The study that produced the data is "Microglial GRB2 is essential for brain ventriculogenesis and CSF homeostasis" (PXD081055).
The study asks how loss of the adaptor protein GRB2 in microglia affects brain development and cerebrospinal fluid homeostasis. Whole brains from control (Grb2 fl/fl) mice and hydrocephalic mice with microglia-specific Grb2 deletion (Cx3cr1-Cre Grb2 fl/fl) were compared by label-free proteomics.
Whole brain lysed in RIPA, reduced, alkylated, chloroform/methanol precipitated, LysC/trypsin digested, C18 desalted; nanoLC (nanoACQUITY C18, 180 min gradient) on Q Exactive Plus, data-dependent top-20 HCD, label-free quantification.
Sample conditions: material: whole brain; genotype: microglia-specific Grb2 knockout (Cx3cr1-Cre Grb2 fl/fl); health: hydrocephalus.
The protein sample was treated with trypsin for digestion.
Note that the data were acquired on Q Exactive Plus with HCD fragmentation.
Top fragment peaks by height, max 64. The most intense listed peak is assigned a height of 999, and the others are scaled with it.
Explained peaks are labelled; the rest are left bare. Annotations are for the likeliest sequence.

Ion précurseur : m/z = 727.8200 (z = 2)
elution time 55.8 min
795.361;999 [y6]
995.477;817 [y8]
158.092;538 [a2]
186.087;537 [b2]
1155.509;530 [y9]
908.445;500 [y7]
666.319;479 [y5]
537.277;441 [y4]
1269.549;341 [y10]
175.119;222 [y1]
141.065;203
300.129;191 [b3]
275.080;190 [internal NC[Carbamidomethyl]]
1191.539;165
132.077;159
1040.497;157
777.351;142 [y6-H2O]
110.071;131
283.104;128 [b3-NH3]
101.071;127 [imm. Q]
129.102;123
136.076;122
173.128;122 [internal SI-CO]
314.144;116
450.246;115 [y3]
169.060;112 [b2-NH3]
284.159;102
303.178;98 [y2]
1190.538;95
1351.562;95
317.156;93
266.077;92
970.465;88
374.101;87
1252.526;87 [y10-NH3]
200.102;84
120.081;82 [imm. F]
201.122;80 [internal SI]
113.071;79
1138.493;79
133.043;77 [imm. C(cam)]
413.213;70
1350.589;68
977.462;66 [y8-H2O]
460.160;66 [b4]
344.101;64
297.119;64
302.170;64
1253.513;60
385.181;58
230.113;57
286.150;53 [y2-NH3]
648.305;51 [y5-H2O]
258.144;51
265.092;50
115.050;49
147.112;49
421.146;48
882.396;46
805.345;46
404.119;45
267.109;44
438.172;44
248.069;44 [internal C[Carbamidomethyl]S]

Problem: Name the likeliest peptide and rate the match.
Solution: NANC[Carbamidomethyl]SIEESFQR [high, 99%]
Probably mixed in: NAQAIEDM[Oxidation]VGYAQETQHEK/3 at m/z 726.67, with y1 147.112 | b3 314.144 | b4 385.181 | y3 413.213 | y10 1190.538